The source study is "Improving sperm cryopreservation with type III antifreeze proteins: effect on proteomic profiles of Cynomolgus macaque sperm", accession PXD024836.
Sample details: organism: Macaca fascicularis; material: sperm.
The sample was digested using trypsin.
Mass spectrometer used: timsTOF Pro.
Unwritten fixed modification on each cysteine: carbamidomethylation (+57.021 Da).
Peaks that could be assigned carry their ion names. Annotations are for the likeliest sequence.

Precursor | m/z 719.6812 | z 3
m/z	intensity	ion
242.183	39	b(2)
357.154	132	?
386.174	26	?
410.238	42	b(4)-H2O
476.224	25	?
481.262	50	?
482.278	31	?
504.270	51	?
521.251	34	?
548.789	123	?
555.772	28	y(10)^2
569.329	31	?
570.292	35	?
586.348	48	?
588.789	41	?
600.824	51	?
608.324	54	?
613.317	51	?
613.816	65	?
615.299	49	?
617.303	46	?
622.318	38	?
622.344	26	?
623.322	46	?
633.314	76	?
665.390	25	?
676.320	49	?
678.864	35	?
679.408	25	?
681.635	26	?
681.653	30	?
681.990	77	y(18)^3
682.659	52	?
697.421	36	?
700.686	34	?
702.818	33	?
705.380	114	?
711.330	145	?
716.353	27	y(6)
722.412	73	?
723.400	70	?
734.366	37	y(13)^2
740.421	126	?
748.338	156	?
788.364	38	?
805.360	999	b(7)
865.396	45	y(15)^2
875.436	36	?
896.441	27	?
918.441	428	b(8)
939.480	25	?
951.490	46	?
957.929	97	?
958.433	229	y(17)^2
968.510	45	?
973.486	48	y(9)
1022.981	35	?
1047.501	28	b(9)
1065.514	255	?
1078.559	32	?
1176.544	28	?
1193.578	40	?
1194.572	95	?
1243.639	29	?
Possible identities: {"LKGEMMDLQ(+0.98)HGSLFFSTSK": "35%", "LKGEMMDLQHGSLFFSTSK with an M+1 precursor": "20%"}
The extra dalton could be deamidation or an isotope peak.